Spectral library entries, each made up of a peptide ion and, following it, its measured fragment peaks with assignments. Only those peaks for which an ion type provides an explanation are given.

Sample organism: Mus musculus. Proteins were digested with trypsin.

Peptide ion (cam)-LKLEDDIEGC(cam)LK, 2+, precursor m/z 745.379
541.326 3 b4+
606.288 6 y5+
656.361 2 b5+
719.381 2 y6+
736.376 3 precursor-H2O++
771.387 2 b6+
834.403 5 y7+
949.426 9 y8+
1078.477 3 y9+
1191.550 19 y10+
1319.648 26 y11+
1489.752 100 precursor+
Confidence in the match: 85%